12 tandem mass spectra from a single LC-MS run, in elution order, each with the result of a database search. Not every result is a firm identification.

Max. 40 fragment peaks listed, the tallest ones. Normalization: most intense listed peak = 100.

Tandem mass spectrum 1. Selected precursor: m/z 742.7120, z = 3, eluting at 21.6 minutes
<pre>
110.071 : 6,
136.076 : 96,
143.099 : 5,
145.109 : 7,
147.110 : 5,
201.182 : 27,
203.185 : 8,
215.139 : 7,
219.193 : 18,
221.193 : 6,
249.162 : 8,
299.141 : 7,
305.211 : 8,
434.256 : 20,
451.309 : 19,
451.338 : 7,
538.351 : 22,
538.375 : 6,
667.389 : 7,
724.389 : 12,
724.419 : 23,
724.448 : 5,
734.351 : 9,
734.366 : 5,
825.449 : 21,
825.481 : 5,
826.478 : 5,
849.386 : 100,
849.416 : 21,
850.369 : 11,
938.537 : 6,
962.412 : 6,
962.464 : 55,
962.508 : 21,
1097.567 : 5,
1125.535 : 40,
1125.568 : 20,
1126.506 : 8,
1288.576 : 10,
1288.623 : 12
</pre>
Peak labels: Imm-Y 136.076, internal IT 215.139, whole tag 305.211, b1+ 434.256, y2+ 538.351, y3+ 667.389, y4+ 724.419, b4+ 734.366, y5+ 825.449, b5+ 849.386, y6+ 938.537, b6+ 962.464, b7+ 1125.535, b8+ 1288.576
Putative peptide: [iTRAQ8plex]-EGQN[Deamidated]DIYYITGESK[iTRAQ8plex]
P(correct): 85%
Not ruled out: [iTRAQ8plex]-EGQ[Deamidated]NDIYYITGESK[iTRAQ8plex] (15%)
Same sequence; the site is what is uncertain.
Matched intensity: 61% | Residues whose order the peaks leave open: G2-N4, S13-K14

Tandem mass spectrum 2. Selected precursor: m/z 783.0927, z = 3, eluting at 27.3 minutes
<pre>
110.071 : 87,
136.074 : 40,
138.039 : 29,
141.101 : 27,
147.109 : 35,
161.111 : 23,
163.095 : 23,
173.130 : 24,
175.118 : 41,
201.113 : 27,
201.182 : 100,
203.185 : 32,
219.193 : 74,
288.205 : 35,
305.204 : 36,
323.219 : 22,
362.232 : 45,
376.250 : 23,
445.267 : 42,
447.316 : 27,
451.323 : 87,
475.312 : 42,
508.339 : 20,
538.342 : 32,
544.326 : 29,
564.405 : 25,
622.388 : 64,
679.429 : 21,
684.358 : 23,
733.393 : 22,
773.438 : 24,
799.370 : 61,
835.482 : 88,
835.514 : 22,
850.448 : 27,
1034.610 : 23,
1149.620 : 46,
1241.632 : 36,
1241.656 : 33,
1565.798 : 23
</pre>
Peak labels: Imm-H 110.071, b1+ 362.232, a2+ 447.316, y1+ 451.323, b2+ 475.312, y2+ 538.342, b3+ 622.388, y5+ 835.482, b7+ 1034.610, b8+ 1149.620
Putative peptide: [iTRAQ8plex]-GLFPMLADPQHPAESK[iTRAQ8plex] isolated at M+1
P(correct): 90%
Not ruled out: [iTRAQ8plex]-GLFPMLADPQ[Deamidated]HPAESK[iTRAQ8plex] (5%)
Either deamidation, or the instrument picked a heavier isotope.
Matched intensity: 35% | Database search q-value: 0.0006 | Residues whose order the peaks leave open: P4-A7, P9-H11, P12-E14

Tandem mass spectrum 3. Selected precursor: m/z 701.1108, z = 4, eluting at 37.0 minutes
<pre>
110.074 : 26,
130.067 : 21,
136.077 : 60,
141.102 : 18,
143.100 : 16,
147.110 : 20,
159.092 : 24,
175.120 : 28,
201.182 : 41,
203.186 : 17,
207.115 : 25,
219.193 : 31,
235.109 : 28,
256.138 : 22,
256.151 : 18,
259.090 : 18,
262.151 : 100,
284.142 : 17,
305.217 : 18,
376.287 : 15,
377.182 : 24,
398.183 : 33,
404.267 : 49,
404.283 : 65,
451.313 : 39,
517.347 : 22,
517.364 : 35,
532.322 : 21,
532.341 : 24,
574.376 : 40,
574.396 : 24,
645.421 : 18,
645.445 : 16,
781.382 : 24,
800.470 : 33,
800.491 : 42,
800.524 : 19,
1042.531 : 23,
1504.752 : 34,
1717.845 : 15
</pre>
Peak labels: Imm-Y 136.077, Imm-W 159.092, y1+ 175.120, internal AY-CO 207.115, internal AY 235.109, y2+ 262.151, internal PW 284.142, a1+ 376.287, y3+ 377.182, internal PWN 398.183, b1+ 404.283, b2+ 517.364, b3+ 574.396, b5+ 800.491, y9+ 1042.531, y13+ 1504.752, y15+ 1717.845
Putative peptide: [iTRAQ8plex]-VLGPEPWNVAYVEPSIRPDDSR isolated at M+1
P(correct): 60%
Not ruled out: [iTRAQ8plex]-VLGPEPWN[Deamidated]VAYVEPSIRPDDSR (30%)
Either deamidation, or the instrument picked a heavier isotope.

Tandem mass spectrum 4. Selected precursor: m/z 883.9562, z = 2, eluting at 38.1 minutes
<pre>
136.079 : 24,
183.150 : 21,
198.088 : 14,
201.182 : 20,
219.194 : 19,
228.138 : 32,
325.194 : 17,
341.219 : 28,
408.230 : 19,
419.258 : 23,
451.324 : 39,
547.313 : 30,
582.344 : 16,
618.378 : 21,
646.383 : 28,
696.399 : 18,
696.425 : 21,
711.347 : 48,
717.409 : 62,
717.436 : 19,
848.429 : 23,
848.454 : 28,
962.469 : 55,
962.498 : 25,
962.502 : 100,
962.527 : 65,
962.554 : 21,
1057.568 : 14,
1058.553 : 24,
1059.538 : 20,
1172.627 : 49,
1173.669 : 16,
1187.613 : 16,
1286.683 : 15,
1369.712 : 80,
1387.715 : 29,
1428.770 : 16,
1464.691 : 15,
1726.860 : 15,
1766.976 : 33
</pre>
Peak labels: b1+ 419.258, b2+ 547.313, a3+ 618.378, b3+ 646.383, b4+ 717.409, b5+ 848.454, b6+ 962.502, b7+ 1059.538, b8+ 1172.627, b9+ 1286.683, b10-H2O+ 1369.712, b10+ 1387.715
Putative peptide: [iTRAQ8plex]-NQVAMNPINTVFD
P(correct): 99%
Matched intensity: 41% | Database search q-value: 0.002 | Protein: Heat shock cognate 70 kDa protein (Ahy_A04g017187, A0A445DA98) | Residues whose order the peaks leave open: V11-D13

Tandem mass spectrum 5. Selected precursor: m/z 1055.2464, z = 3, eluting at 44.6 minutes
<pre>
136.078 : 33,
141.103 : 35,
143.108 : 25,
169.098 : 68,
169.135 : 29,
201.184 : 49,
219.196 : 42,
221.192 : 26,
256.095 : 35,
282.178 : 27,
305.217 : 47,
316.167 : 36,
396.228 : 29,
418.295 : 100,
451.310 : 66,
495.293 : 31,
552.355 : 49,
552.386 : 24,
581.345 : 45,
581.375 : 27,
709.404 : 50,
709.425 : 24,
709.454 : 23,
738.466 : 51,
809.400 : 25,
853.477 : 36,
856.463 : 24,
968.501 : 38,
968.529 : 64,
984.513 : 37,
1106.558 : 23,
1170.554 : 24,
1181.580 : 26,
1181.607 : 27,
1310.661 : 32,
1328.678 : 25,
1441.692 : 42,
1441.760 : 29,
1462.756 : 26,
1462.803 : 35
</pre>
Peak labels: Imm-Y 136.078, internal FPA 316.167, internal PAIN 396.228, b1+ 418.295, y1+ 451.310, internal PAINV 495.293, b3+ 709.425, y4+ 738.466, y5+ 853.477, b4+ 856.463, y6+ 968.529, b5+ 984.513, b9-NH3+ 1310.661, y11+ 1462.803
Putative peptide: [iTRAQ8plex]-LYQM[Oxidation]QANGTLLFPAINVN[Deamidated]DSVTK[iTRAQ8plex] isolated at M+1
P(correct): 60%
Not ruled out: [iTRAQ8plex]-LYQM[Oxidation]QANGTLLFPAIN[Deamidated]VNDSVTK[iTRAQ8plex] isolated at M+1 (5%)

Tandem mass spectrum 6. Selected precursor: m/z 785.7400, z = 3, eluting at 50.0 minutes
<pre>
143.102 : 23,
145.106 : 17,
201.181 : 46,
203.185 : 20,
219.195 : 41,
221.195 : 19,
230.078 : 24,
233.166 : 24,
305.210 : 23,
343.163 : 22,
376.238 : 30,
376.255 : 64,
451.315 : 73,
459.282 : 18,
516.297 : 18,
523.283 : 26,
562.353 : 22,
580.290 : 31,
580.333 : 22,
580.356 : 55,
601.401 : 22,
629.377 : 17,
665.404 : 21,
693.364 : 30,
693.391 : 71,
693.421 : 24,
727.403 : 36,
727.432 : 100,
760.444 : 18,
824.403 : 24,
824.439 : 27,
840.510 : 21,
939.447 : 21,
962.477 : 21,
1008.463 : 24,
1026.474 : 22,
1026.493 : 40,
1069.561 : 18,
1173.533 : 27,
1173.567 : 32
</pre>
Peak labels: internal ND 230.078, whole tag 305.210, internal IND 343.163, b1+ 376.255, y1+ 451.315, b2+ 523.283, y2-H2O+ 562.353, y2+ 580.356, b4+ 693.391, y3+ 727.432, b5+ 824.439, y4+ 840.510, b6+ 939.447, b7-H2O+ 1008.463, b7+ 1026.493, b8+ 1173.567
Putative peptide: [iTRAQ8plex]-AM[Oxidation]GIMN[Deamidated]SFINDIFEK[iTRAQ8plex]
P(correct): 99%
Matched intensity: 52% | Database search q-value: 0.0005 | Residues whose order the peaks leave open: G3-I4, I9-D11

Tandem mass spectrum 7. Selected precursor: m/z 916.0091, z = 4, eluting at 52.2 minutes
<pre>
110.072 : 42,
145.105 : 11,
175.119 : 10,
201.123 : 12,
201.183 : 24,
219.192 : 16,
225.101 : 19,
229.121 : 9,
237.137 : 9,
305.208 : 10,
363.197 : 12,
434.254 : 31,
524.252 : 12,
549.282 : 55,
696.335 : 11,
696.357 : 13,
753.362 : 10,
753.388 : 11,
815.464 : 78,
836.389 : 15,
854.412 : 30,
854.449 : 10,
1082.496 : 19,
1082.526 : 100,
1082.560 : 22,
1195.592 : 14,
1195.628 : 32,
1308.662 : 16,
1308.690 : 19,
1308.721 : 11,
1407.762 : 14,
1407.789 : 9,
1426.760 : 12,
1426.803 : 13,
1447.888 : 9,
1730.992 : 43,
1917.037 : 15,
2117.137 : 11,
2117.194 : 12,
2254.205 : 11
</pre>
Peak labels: Imm-H 110.072, y1+ 175.119, internal SL 201.123, y3+ 363.197, b1+ 434.254, b2+ 549.282, b3+ 696.357, b4+ 753.362, y7+ 815.464, b5+ 854.412, b7+ 1082.526, b8+ 1195.628, b9+ 1308.690, b10+ 1407.762, y10+ 1447.888, y13+ 1730.992, y15+ 1917.037, y17+ 2117.194, y18+ 2254.205
Putative peptide: [iTRAQ8plex]-EDFGTIDILVHSLAN[Deamidated]GPEVTK[iTRAQ8plex]PLLETSR
P(correct): 90%
Not ruled out: [iTRAQ8plex]-EDFGTIDILVHSLANGPEVTK[iTRAQ8plex]PLLETSR isolated at M+1 (5%)
Either deamidation, or the instrument picked a heavier isotope.
Matched intensity: 66% | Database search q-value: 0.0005 | Residues whose order the peaks leave open: I6-D7, S12-L13, A14-N15, G16-E18, V19-K21, P22-E25, T26-S27

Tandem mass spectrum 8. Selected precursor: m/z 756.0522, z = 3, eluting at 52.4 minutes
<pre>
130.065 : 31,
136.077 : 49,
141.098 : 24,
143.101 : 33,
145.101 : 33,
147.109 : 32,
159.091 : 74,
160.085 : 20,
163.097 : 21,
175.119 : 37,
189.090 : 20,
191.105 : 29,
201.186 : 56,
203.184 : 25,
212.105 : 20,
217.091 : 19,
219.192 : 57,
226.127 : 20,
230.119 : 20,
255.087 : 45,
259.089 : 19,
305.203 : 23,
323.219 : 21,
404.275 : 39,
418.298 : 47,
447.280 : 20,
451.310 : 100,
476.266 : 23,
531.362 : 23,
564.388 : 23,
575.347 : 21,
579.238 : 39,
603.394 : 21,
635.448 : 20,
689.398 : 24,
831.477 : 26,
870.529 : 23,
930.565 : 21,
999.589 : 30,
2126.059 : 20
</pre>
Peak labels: Imm-Y 136.077, b1+ 418.298, y6+ 579.238, b7+ 870.529, b8+ 999.589
Putative peptide: [iTRAQ8plex]-IAGGPLGEVTDPLYPGGSFD
P(correct): 60%

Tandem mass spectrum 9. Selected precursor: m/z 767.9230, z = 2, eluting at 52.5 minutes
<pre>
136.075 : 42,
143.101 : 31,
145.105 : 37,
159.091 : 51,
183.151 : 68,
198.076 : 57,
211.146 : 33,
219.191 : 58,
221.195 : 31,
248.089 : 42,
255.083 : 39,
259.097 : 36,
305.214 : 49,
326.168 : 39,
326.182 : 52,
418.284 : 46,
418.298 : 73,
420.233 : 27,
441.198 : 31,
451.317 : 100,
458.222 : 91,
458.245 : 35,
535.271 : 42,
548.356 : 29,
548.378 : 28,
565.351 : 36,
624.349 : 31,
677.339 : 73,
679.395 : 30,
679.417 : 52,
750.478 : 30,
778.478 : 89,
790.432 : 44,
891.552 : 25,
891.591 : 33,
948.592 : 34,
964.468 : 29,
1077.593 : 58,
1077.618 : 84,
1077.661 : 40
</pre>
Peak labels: y2+ 248.089, whole tag 305.214, b1+ 418.298, y4-NH3+ 441.198, y4+ 458.222, b3+ 679.417, a4+ 750.478, b4+ 778.478, b5+ 891.552, b6+ 948.592, b7+ 1077.618
Putative peptide: [iTRAQ8plex]-IFNVLGEPIDN
P(correct): 99%
Matched intensity: 32% | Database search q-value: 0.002 | Residues whose order the peaks leave open: F2-N3, P8-I9, D10-N11

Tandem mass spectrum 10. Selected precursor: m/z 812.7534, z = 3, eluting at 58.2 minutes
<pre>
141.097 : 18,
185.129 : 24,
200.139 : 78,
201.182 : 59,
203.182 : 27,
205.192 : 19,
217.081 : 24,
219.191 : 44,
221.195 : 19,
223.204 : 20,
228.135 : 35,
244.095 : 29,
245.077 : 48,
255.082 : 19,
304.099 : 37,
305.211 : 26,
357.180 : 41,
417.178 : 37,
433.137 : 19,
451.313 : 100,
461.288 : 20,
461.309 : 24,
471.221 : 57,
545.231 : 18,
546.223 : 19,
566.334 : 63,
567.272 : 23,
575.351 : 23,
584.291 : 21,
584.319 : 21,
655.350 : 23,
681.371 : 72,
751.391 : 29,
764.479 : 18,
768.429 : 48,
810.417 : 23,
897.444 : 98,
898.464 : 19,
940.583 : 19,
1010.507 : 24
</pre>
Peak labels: internal IA 185.129, a2+ 200.139, internal SE 217.081, b2+ 228.135, internal QD 244.095, internal DE 245.077, internal GMD 304.099, whole tag 305.211, internal LQD 357.180, internal LGMD 417.178, internal GMDE 433.137, y1+ 451.313, b4+ 471.221, y2+ 566.334, b5-NH3+ 567.272, y3+ 681.371, b7-NH3+ 751.391, b7+ 768.429, y4+ 810.417, y5+ 897.444
Putative peptide: NLQDIIAILGMDELSEDDK[iTRAQ8plex]
P(correct): 90%
Matched intensity: 66% | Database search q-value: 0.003 | Residues whose order the peaks leave open: N1-L2, Q3-D4, I5-A7, I8-L14

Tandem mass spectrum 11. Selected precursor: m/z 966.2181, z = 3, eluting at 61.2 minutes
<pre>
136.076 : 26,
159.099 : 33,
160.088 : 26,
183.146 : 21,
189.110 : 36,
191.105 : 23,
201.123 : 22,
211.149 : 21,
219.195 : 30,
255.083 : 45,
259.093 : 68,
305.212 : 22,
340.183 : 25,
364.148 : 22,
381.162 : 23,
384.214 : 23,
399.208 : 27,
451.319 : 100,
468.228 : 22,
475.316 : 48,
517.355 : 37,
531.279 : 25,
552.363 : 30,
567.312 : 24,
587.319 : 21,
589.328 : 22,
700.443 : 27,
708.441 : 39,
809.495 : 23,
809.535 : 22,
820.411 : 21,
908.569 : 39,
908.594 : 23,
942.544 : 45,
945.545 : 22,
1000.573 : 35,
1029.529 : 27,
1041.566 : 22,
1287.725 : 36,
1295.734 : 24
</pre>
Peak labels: whole tag 305.212, internal TFD 364.148, y1+ 451.319, b2+ 475.316, internal PQIEV 567.312, b4+ 700.443, y5+ 809.495, y6+ 908.569, b6+ 942.544
Putative peptide: [iTRAQ8plex]-GLPQIEVTFDIDANGIVTVSAK[iTRAQ8plex] isolated at M+1
P(correct): 45%
Not ruled out: [iTRAQ8plex]-GLPQIEVTFDIDAN[Deamidated]GIVTVSAK[iTRAQ8plex] (40%)
Either deamidation, or the instrument picked a heavier isotope.

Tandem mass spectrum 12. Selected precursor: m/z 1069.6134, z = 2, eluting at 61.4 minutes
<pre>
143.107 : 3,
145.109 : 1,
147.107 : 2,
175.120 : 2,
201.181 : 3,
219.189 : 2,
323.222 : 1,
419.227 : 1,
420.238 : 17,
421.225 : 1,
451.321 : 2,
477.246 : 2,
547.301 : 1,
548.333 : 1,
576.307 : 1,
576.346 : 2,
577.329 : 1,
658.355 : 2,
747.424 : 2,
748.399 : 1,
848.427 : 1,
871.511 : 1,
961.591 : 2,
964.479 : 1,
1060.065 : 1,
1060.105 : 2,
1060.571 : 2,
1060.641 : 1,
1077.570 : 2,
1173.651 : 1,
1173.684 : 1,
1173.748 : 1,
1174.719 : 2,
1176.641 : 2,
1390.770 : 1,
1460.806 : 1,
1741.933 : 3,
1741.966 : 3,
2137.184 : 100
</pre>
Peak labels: y1+ 175.120, b1+ 420.238, y4+ 547.301, a3+ 548.333, y6+ 747.424, b7+ 964.479, parent-H2O++ 1060.105, parent-NH3++ 1060.571, b8+ 1077.570, y10+ 1173.684, b9+ 1176.641, b11+ 1390.770, y13+ 1460.806, parent+ 2137.184
Putative peptide: [iTRAQ8plex]-N[Deamidated]GVTATDLVLTVTQMLR isolated at M+1
P(correct): 80%

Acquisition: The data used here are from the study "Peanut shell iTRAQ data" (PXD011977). The sample comes from Arachis hypogaea. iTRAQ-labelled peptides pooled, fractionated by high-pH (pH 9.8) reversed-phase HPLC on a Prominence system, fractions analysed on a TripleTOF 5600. Sample conditions: run type: fraction series; material: shell; extract: high-pH reversed-phase peptide fraction; itraq channels: mixed treatment conditions. Digest: trypsin. The instrument was TripleTOF 5600.